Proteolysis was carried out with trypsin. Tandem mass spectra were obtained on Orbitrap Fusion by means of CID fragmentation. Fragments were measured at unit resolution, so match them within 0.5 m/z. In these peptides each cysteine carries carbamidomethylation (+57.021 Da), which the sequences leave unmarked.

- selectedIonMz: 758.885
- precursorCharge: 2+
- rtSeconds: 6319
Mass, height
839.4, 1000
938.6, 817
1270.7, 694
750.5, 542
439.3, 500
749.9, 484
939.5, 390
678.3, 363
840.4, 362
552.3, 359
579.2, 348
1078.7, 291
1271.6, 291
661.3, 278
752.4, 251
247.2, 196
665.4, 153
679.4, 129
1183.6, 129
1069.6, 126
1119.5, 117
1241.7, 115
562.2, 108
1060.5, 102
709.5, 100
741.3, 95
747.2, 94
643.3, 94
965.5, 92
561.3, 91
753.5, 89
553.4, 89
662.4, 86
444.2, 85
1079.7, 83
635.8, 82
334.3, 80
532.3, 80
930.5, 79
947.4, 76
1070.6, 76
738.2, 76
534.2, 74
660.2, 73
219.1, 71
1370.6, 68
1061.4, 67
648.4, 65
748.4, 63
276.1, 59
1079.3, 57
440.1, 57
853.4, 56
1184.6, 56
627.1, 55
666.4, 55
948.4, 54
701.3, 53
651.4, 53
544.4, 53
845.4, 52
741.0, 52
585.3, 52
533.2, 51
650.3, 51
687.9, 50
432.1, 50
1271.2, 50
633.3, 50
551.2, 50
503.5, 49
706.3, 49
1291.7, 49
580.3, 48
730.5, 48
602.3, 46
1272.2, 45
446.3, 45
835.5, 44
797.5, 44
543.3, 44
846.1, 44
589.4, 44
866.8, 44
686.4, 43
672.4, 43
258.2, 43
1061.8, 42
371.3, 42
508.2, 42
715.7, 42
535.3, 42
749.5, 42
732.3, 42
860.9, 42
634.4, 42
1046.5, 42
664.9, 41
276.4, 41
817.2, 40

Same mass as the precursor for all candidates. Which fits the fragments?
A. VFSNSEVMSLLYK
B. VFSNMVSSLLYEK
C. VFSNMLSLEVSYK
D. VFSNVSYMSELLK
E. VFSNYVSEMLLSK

Candidate B, VFSNMVSSLLYEK. Totals of matched b and y ions: 10 for A, 21 for B, 12 for C, 12 for D and 10 for E.

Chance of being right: 99%
Marked peaks:
- 276.1: y2+
- 439.3: y3+
- 552.3: y4+
- 665.4: y5+
- 752.4: y6+
- 839.4: y7+
- 938.6: y8+
- 1069.6: y9+
- 1183.6: y10+
- 1270.7: y11+
- 635.8: y11++
- 709.5: y12++
- 247.2: b2+
- 334.3: b3+
- 579.2: b5+
- 678.3: b6+
- 965.5: b9+
- 1078.7: b10+
- 1241.7: b11+
- 258.2: y2-H2O+
- 648.4: y5-NH3+
- 561.3: b5-H2O+
- 562.2: b5-NH3+
- 661.3: b6-NH3+
- 947.4: b9-H2O+
- 1060.5: b10-H2O+
- 219.1: a2+
- 551.2: a5+
- 650.3: a6+
- 749.9: prec-H2O++
- 440.1: y3+ M+1
- 553.4: y4+ M+1
- 580.3: b5+ M+1
- 662.4: b6-NH3+ M+1
- 666.4: y5+ M+1
- 679.4: b6+ M+1
- 753.5: y6+ M+1
- 840.4: y7+ M+1
- 939.5: y8+ M+1
- 1061.4: b10-H2O+ M+1
- 1070.6: y9+ M+1
- 1184.6: y10+ M+1